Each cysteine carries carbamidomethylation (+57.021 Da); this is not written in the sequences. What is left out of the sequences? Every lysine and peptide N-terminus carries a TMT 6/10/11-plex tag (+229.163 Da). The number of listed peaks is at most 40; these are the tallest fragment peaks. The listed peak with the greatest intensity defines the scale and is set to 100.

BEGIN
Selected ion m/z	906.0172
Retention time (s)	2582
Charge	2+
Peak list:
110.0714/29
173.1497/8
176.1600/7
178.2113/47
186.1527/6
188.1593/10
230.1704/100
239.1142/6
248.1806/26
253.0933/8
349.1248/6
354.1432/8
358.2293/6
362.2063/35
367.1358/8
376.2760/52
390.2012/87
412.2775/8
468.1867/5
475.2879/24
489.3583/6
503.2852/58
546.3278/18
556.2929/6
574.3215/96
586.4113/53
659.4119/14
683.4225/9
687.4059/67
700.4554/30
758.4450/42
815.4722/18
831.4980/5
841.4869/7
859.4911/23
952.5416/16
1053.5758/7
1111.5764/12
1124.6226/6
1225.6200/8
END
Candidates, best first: {"CLALATHDNPLK": 0.99}
Modifications: only the fixed ones; Elemental formula: C74[13C]8H137N19[15N]2O22S; Theoretical neutral mass: 1810.0177 Da; Taxon: Mus musculus; Neutral mass: 1810.020 Da; Order not fixed by the main ion series: H7-D8
Assigned peaks:
- 110.0714: imm H
- 230.1704: tag ion
- 239.1142: int(TH)
- 253.0933: int(HD)
- 354.1432: int(THD)
- 362.2063: a1
- 367.1358: int(HDN)
- 376.2760: y1
- 390.2012: b1
- 468.1867: int(THDN)
- 475.2879: a2
- 489.3583: y2
- 503.2852: b2
- 546.3278: a3
- 556.2929: b8++
- 574.3215: b3
- 586.4113: y3
- 659.4119: a4
- 683.4225: y4-NH3
- 687.4059: b4
- 700.4554: y4
- 758.4450: b5
- 831.4980: a6
- 841.4869: b6-H2O
- 859.4911: b6
- 952.5416: y6
- 1111.5764: b8
- 1124.6226: y8
- 1225.6200: b9

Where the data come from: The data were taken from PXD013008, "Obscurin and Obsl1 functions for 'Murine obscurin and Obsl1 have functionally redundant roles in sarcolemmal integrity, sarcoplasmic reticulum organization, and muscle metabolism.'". Sampled organism(s): Mus musculus. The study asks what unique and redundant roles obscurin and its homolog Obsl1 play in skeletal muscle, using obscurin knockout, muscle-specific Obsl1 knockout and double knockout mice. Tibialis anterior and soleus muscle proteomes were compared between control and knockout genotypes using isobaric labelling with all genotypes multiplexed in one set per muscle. Experimental condition: run type: fraction series; material: soleus muscle. The proteins had been digested by trypsin. Run on LTQ Orbitrap Elite, fragmented with HCD.